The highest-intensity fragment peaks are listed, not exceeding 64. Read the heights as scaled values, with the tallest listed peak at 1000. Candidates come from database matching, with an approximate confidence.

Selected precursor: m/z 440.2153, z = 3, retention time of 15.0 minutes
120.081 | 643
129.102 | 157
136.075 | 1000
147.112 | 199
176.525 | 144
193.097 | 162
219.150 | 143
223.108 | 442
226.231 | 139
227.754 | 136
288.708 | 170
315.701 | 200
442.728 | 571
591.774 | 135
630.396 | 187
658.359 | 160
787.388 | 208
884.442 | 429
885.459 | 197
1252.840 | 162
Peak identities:
y1 +K: 147.112
y6: 787.388
y7 +P: 884.442
y7²⁺: 442.728
y1-H2O: 129.102
imm(F): 120.081
imm(Y): 136.075
Top candidate: VDGYPSKDFYK (90%)
Theoretical neutral mass: 1317.6241 Da; Precursor error: -0.0 ppm; Intensity explained: 57%; Cleavages seen: 3 of 10; From protein: Ribulokinase (araB, A0A4P9C5G8); Residues: 211-221; Precursor neutral mass: 1317.624 Da; Residues the ladder does not order: V1-Y4, S6-Y10

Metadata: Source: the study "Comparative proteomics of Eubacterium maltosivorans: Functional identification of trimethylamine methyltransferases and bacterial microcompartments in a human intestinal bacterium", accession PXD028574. The sample comes from Eubacterium maltosivorans. Sample conditions: material: cells; medium: basal medium with 2.5 g/L peptone and 2.5 g/L yeast extract; treatment: carnitine; dose: 20 mM; time: late exponential phase. The proteins underwent trypsin digestion. MS instrument: Orbitrap Exploris 480 | fragmentation: HCD.